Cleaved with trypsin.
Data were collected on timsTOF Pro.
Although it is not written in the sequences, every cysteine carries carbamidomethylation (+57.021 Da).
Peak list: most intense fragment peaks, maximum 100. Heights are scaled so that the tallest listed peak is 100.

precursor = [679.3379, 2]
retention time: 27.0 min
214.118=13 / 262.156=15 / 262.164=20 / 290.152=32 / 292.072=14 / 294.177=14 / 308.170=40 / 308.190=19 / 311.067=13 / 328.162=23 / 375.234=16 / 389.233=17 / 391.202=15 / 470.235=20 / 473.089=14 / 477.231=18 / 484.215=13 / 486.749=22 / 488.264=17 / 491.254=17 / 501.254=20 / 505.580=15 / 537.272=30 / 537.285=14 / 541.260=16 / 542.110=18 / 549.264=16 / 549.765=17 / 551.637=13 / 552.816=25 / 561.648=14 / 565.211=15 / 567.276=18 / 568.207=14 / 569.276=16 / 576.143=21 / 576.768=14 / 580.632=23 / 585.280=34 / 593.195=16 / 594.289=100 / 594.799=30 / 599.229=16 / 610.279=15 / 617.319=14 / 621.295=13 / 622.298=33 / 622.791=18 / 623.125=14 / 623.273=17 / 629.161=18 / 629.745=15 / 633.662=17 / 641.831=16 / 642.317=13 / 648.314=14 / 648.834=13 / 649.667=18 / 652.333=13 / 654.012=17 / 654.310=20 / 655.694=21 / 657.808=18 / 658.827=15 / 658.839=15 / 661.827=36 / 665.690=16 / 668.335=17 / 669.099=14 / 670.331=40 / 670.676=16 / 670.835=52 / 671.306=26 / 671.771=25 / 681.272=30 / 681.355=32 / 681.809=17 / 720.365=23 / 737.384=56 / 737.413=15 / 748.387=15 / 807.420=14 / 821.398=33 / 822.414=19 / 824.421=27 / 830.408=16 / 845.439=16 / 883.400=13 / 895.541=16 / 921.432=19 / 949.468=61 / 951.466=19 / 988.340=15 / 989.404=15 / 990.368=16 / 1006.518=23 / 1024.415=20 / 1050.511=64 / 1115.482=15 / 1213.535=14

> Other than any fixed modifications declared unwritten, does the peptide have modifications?
No modification to report.

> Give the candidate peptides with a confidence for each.
GLHTQTVSCLNK
Estimated confidence: very high, 99%

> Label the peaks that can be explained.
b3: 308.170
b4-H2O: 391.202
b9-NH3²⁺: 484.215
b5: 537.272
b10²⁺: 549.264
b10²⁺ M+1: 549.765
y10-H2O²⁺: 585.280
y10²⁺: 594.289
y5: 621.295
y11-H2O²⁺: 641.831
y11-NH3²⁺: 642.317
parent-H2O²⁺: 670.331
parent-NH3²⁺: 670.835
y6: 720.365
b7: 737.384
y7: 821.398
b8: 824.421
y8: 949.468
y9: 1050.511

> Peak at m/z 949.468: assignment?
Identity of m/z 949.468: y8 - the last 8 residues (QTVSCLNK), charge 1+.

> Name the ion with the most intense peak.
At m/z 594.289 the ion is y10²⁺, which denotes the last 10 residues (HTQTVSCLNK), charge 2+.

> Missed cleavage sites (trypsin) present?
The peptide contains none.